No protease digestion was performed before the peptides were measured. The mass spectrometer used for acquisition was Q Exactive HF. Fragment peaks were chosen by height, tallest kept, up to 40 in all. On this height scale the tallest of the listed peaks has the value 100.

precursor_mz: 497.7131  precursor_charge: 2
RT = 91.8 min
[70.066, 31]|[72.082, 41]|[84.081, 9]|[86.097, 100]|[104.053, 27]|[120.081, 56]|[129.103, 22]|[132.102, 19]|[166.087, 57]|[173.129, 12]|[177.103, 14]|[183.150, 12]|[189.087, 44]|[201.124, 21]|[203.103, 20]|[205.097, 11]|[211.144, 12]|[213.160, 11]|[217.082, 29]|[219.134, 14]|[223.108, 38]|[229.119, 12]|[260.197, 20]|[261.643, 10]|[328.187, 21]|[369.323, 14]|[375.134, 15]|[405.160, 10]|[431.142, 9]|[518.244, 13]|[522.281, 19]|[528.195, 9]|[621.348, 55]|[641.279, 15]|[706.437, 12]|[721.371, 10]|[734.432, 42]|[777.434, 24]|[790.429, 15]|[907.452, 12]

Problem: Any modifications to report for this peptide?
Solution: None to report.

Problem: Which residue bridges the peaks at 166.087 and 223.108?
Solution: The gap amounts to 57.021; the matching residue is glycine (G) at residue mass 57.021.

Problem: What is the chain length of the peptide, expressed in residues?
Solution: Number of residues: 9.

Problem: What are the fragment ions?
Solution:
y1 +F	166.087
y2 +G	223.108
b4	431.142
b5 +P	528.195
b6 +I	641.279
y2-H2O	205.097
Imm-P	70.066
Imm-L/I	86.097
Imm-M	104.053
Imm-F	120.081

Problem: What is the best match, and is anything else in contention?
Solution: ADEDPIMGF
Match confidence: very strong

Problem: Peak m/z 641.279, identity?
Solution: Assignment for m/z 641.279: b6, i.e. the first 6 residues (ADEDPI), charge 1+.

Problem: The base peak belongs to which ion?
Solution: The peak at m/z 86.097 belongs to Imm-L/I, i.e. the immonium ion of leucine or isoleucine.

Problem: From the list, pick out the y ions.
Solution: y1 and y2.